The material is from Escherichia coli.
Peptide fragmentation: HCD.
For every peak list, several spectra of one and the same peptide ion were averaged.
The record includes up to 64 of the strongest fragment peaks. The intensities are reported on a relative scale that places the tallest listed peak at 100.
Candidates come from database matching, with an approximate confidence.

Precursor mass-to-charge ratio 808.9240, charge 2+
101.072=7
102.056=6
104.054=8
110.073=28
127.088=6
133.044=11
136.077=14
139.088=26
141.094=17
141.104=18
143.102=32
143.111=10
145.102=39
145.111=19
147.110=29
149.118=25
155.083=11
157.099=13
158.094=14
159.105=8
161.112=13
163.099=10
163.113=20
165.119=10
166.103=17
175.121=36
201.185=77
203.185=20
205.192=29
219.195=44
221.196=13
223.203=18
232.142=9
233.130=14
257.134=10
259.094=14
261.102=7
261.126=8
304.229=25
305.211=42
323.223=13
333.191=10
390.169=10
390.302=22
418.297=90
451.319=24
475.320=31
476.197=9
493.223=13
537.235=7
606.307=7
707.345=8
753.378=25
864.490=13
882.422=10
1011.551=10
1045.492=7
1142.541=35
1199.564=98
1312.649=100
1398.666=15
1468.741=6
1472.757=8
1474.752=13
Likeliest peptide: [iTRAQ8plex]-LGPYEFIC[Carbamidomethyl]TGR, probability 99%
Chemical formula: C66[13C]7H113N18[15N]O20S | Theoretical neutral mass: 1615.8335 Da | Share of listed intensity explained: 39%
Peak labels:
101.072=7 (n/a)
102.056=6 (imm. E)
104.054=8 (n/a)
110.073=28 (n/a)
127.088=6 (n/a)
133.044=11 (imm. C(cam))
136.077=14 (imm. Y)
139.088=26 (n/a)
141.094=17 (n/a)
141.104=18 (n/a)
143.102=32 (n/a)
143.111=10 (n/a)
145.102=39 (n/a)
145.111=19 (n/a)
147.110=29 (n/a)
149.118=25 (n/a)
155.083=11 (n/a)
157.099=13 (n/a)
158.094=14 (y1-NH3)
159.105=8 (n/a)
161.112=13 (n/a)
163.099=10 (n/a)
163.113=20 (n/a)
165.119=10 (n/a)
166.103=17 (n/a)
175.121=36 (y1)
201.185=77 (n/a)
203.185=20 (n/a)
205.192=29 (n/a)
219.195=44 (n/a)
221.196=13 (n/a)
223.203=18 (n/a)
232.142=9 (y2)
233.130=14 (n/a)
257.134=10 (n/a)
259.094=14 (n/a)
261.102=7 (n/a)
261.126=8 (n/a)
304.229=25 (n/a)
305.211=42 (cleaved tag)
323.223=13 (n/a)
333.191=10 (y3)
390.169=10 (int(PYE))
390.302=22 (a1)
418.297=90 (b1)
451.319=24 (n/a)
475.320=31 (b2)
476.197=9 (y4-NH3)
493.223=13 (y4)
537.235=7 (int(PYEF))
606.307=7 (y5)
707.345=8 (n/a)
753.378=25 (y6)
864.490=13 (b5)
882.422=10 (y7)
1011.551=10 (b6)
1045.492=7 (y8)
1142.541=35 (y9)
1199.564=98 (y10)
1312.649=100 (n/a)
1398.666=15 (n/a)
1468.741=6 (n/a)
1472.757=8 (n/a)
1474.752=13 (n/a)